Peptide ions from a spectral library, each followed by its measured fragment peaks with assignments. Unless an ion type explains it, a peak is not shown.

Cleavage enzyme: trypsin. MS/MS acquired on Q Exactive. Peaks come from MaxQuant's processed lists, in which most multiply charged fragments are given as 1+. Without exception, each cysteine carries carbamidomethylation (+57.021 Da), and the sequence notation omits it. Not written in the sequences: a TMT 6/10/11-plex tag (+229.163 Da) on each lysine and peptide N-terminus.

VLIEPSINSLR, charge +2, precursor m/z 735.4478
158.093=0.05 [y1-NH3]
175.119=0.19 [y1]
230.170=1.00 [whole tag]
288.204=0.04 [y2]
301.244=0.14 [a1]
329.239=0.21 [b1]
442.323=0.16 [b2]
472.252=0.03 [y4-NH3]
555.407=0.08 [b3]
684.450=0.15 [b4]
769.422=0.03 [y7-NH3]
786.448=0.21 [y7]
850.525=0.03 [b6-H2O]
868.535=0.05 [b6]
915.491=0.03 [y8]
1028.575=0.05 [y9]
1141.659=0.10 [y10]
1469.891=0.12 [parent]
Match probability: 0.95

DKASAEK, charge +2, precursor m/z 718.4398
230.170=0.35 [whole tag]
345.197=0.02 [b1]
376.275=0.11 [y1]
505.319=0.03 [y2]
530.807=0.01 [b6^2]
576.357=0.03 [y3]
663.389=0.04 [y4]
702.455=0.04 [b2]
709.433=0.05 [parent-H2O^2]
716.413=0.01 [y5-H2O]
734.426=0.03 [y5]
773.494=0.03 [b3]
860.526=0.03 [b4]
931.563=0.01 [b5]
1060.604=0.04 [b6]
1091.682=0.22 [y6]
1435.872=1.00 [parent]
Match probability: 0.99

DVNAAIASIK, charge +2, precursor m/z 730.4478
230.170=1.00 [whole tag]
257.124=0.04 [internal-NAA]
345.197=0.58 [b1]
376.276=0.59 [y1]
416.270=0.20 [a2]
444.263=0.23 [b2]
489.360=0.16 [y2]
530.314=0.06 [a3]
558.309=0.33 [b3]
576.392=0.26 [y3]
601.351=0.15 [a4]
629.346=0.38 [b4]
647.429=0.33 [y4]
672.388=0.09 [a5]
700.383=0.64 [b5]
760.513=0.13 [y5]
785.472=0.05 [a6]
813.467=0.29 [b6]
831.550=0.13 [y6]
884.504=0.19 [b7]
902.586=0.07 [y7]
953.524=0.07 [b8-H2O]
971.535=0.11 [b8]
1016.629=0.10 [y8]
1066.609=0.03 [b9-H2O]
1115.699=0.04 [y9]
1459.888=0.77 [parent]
Match probability: 0.99

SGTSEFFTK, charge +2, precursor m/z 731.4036
120.081=0.05 [immonium F]
230.170=1.00 [whole tag]
289.207=0.03 [a1]
317.202=0.05 [b1]
374.224=0.03 [b2]
376.276=0.21 [y1]
447.277=0.03 [a3]
475.271=0.02 [b3]
477.324=0.08 [y2]
562.302=0.02 [b4]
624.392=0.05 [y3]
663.351=0.05 [a5]
691.346=0.12 [b5]
771.459=0.07 [y4]
810.420=0.04 [a6]
838.414=0.08 [b6]
957.487=0.03 [a7]
985.481=0.04 [b7]
1461.796=0.18 [parent]
Match probability: 0.99

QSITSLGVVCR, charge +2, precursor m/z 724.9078
133.043=0.06 [immonium C(cam)]
158.093=0.11 [y1-NH3]
175.119=0.48 [y1]
201.123=0.04 [internal-SI]
230.170=0.89 [whole tag]
260.106=0.06 [internal-VC]
318.123=0.28 [y2-NH3]
330.234=0.25 [a1]
335.150=0.08 [y2]
358.229=0.33 [b1]
417.191=0.08 [y3-NH3]
417.266=0.07 [a2]
427.250=0.04 [b2-H2O]
434.218=0.05 [y3]
445.261=0.27 [b2]
530.350=0.08 [a3]
540.335=0.04 [b3-H2O]
558.345=0.16 [b3]
590.308=0.08 [y5]
659.393=0.12 [b4]
715.905=0.04 [parent-H2O^2]
728.414=0.11 [b5-H2O]
746.425=0.21 [b5]
790.422=0.13 [y7]
831.512=0.04 [a6]
841.497=0.04 [b6-H2O]
859.509=0.08 [b6]
891.472=0.16 [y8]
916.530=0.49 [b7]
987.603=0.05 [a8]
1004.556=0.09 [y9]
1015.598=0.16 [b8]
1073.573=0.04 [y10-H2O]
1091.588=0.30 [y10]
1114.663=0.04 [b9]
1448.807=1.00 [parent]
Match probability: 0.99

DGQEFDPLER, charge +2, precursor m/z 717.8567
120.081=0.07 [immonium F]
158.092=0.04 [y1-NH3]
175.119=0.34 [y1]
183.149=0.08 [internal-PL-CO]
211.144=0.06 [internal-PL]
230.170=0.33 [whole tag]
243.134=0.02 [internal-LE]
263.102=0.02 [internal-FD]
287.135=0.05 [y2-NH3]
304.161=0.03 [y2]
340.186=0.05 [internal-PLE]
345.197=0.12 [b1]
374.223=0.01 [a2]
400.218=0.03 [y3-NH3]
402.218=0.05 [b2]
496.287=0.02 [y4-H2O]
497.272=0.11 [y4-NH3]
502.282=0.06 [a3]
514.298=1.00 [y4]
530.277=0.09 [b3]
631.325=0.05 [a4]
659.320=0.17 [b4]
778.393=0.04 [a5]
806.388=0.05 [b5]
903.405=0.03 [b6-H2O]
904.389=0.02 [b6-NH3]
921.415=0.40 [b6]
1090.516=0.05 [y9]
1434.699=0.06 [parent]
Match probability: 0.99